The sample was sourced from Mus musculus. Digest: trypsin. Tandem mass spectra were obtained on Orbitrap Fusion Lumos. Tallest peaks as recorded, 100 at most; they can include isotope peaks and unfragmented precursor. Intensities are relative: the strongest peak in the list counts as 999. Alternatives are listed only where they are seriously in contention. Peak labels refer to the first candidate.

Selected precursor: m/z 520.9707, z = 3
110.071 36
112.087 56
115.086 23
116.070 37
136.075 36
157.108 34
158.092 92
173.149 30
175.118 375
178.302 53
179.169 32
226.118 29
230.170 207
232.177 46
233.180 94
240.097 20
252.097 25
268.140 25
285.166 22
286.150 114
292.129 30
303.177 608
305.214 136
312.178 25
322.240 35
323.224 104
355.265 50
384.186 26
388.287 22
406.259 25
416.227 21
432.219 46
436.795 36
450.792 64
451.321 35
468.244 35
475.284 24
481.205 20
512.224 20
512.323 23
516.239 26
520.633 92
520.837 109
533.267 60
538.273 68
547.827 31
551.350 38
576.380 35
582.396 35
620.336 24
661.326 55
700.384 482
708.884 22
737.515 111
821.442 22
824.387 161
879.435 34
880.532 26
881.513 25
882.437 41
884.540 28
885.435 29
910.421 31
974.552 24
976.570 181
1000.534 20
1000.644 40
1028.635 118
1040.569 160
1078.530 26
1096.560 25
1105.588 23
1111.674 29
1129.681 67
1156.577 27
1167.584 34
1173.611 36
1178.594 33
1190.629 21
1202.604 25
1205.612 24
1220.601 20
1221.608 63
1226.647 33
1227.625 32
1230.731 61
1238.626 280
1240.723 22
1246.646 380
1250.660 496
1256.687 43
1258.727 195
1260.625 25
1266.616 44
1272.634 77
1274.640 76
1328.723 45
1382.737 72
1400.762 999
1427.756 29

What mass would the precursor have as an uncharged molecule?
1559.890 Da = 3 × (m/z − 1.00728).

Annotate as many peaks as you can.
175.12 y1 +R; 303.18 y2 +Q; 432.22 y3 +E; 533.27 y4 +T; 661.33 y5 +Q; 824.39 y6 +Y; 737.52 b1 +(tmtpro)-K(tmtpro); 450.79 b2++ +Y; 1028.64 b3 +Q; 1129.68 b4 +T; 1258.73 b5 +E; 157.11 y1-H2O; 158.09 y1-NH3; 285.17 y2-H2O; 286.15 y2-NH3; 516.24 y4-NH3; 1111.67 b4-H2O; 1240.72 b5-H2O; 1000.64 a3; 1230.73 a5; 112.09 imm. R-NH3; 136.08 imm. Y; 305.21 intact tag

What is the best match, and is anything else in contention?
1) (tmtpro)-K(tmtpro)YQTEQR, high